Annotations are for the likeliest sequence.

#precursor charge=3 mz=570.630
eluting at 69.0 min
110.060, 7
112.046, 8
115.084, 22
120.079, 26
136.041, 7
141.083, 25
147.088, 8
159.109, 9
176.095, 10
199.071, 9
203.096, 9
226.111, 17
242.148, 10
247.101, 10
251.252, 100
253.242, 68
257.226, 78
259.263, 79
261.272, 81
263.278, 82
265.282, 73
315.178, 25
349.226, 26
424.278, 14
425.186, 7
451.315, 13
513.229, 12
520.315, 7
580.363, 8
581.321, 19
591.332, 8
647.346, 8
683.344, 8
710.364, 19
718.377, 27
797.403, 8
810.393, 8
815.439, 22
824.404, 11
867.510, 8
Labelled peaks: 647.346 -> y6; 718.377 -> y7; 815.439 -> y8; 581.321 -> b2; 710.364 -> b3; 824.404 -> b4; 424.278 -> a1; 120.079 -> immonium F
Suggested sequence: [TMTpro]-FEENAPAQSTGVR (very strong, 99%)
Chemical formula: C67[13C]7H117N19[15N]2O25; Theoretical neutral mass: 1708.8705 Da; Cleavages seen: 6 of 12; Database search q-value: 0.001; Residues the ladder does not order: F1-E2, Q8-R13

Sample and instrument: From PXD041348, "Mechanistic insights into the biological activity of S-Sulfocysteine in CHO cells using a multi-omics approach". Source organism: Cricetulus griseus. Conditions of this sample: run type: fraction series; strain: CHO-K1 GS; material: cells; extract: tryptic peptides, high pH reversed-phase fraction; fraction: fraction 1. Cleavage enzyme: trypsin. Tandem mass spectra were obtained on timsTOF Pro.